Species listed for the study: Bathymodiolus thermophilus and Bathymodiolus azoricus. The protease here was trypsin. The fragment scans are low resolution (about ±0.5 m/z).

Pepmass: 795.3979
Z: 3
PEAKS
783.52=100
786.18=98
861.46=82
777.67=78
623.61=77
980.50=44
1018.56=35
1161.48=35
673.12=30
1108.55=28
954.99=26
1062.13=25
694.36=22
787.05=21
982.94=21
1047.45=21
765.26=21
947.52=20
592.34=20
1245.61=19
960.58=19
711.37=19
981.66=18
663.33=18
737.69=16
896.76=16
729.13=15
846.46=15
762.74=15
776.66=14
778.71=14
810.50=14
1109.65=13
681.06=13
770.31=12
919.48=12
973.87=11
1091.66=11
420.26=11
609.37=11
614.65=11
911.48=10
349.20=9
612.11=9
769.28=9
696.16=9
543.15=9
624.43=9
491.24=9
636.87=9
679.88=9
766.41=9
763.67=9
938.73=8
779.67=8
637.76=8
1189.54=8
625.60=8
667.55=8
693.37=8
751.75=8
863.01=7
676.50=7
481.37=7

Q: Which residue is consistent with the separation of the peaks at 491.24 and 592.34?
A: Gap 101.10: threonine (T), residue mass 101.05.

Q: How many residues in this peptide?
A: A total of 23 residues.

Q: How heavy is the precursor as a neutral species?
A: Take the m/z, subtract 1.00728, multiply what remains by 3, and you get 2383.172 Da.

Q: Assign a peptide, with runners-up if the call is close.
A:
1. M(+15.99)TNIALNKPTAQSSTFATAASSR	99%

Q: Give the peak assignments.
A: 349.20 is y3 | 420.26 is y4 | 491.24 is y5 | 592.34 is y6 | 663.33 is y7 | 810.50 is y8 | 911.48 is y9 | 543.15 is y11 2+ | 693.37 is y14 2+ | 863.01 is y17 2+ | 919.48 is y18 2+ | 954.99 is y19 2+ | 737.69 is b14 2+ | 861.46 is b16 2+ | 947.52 is b18 2+ | 982.94 is b19 2+ | 1018.56 is b20 2+ | 1062.13 is b21 2+ | 980.50 is y10-H2O | 981.66 is y10-H2O 13C